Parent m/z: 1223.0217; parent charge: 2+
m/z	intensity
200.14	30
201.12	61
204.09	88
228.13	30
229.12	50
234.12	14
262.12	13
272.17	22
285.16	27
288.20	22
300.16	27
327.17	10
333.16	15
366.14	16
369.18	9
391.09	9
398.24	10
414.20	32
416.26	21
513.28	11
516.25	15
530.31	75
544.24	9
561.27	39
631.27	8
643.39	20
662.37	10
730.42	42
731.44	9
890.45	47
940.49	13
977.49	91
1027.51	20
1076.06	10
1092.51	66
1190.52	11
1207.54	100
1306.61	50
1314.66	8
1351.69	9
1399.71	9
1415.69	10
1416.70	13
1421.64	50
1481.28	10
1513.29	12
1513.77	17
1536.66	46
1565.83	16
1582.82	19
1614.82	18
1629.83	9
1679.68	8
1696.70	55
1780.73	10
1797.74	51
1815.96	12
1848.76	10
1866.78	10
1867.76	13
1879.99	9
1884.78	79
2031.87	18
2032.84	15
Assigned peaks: 200.14 is int IN-CO, 201.12 is a2, 228.13 is int IN, 229.12 is b2, 234.12 is int NF-CO, 262.12 is int NF, 288.20 is y2, 300.16 is b3, 333.16 is int ANF, 391.09 is int C[Carbamidomethyl]DD, 414.20 is b4, 416.26 is y3, 513.28 is y4-NH3, 530.31 is y4, 544.24 is b5-NH3, 561.27 is b5, 631.27 is b6-NH3, 643.39 is y5, 730.42 is y6, 890.45 is y7, 977.49 is y8, 1092.51 is y9, 1190.52 is y10-NH3, 1207.54 is y10, 1306.61 is y11, 1421.64 is y12, 1536.66 is y13, 1696.70 is y14, 1797.74 is y15, 1866.78 is y16-H2O, 1867.76 is y16-NH3, 1884.78 is y16
Rank 1: DIANFSTC[Carbamidomethyl]DDVDDSC[Carbamidomethyl]SINQLR (99%)
PTMs: carbamidomethylation on C8 and carbamidomethylation on C15; Chemical formula: C97H153N29O41S2; Error: +2.8 ppm; Share of listed intensity explained: 71%; Cleavages seen: 18 of 20; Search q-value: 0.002; Organism: Galleria mellonella

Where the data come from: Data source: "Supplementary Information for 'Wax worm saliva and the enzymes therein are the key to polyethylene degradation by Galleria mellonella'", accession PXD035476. The analysed material came from Galleria mellonella. Sample details: material: saliva; time: larva; medium: beeswax. Protease for the digest: trypsin. MS used: Q Exactive HF.